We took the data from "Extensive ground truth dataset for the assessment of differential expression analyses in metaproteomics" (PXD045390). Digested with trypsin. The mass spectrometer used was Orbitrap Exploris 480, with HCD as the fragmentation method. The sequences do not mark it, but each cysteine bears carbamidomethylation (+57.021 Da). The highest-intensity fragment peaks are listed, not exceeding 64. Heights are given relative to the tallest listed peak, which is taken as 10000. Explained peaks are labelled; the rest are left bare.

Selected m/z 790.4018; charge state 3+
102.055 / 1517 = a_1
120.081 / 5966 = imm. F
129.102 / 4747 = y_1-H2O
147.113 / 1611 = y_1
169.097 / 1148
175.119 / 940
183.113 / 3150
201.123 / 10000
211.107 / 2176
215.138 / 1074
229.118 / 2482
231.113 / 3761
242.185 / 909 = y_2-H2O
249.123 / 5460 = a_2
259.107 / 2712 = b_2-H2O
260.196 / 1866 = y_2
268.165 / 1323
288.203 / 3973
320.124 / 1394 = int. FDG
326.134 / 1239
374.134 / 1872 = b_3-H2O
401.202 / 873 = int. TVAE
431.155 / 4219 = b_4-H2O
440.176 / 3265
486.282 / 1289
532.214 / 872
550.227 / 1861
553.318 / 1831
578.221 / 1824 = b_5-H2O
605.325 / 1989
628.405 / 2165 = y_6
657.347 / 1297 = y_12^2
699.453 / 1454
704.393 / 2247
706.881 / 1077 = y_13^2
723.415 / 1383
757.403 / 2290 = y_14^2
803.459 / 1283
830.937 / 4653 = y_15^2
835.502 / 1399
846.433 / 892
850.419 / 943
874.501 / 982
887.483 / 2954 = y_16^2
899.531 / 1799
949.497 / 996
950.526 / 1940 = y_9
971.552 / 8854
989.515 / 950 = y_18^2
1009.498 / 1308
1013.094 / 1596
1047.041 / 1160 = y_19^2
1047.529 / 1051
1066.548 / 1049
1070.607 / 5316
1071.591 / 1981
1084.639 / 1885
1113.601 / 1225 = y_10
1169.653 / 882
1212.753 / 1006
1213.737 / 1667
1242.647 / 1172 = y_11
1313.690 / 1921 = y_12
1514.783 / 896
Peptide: EFDGFIFTVAEYNHAPTAVLK (99%)
PTMs: none
Error: +4.1 ppm
Matched intensity: 41%
Bond coverage: 13 of 20
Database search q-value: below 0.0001
Stretches of unproven order: E1-F2, G4-F5, N13-A15, P16-V19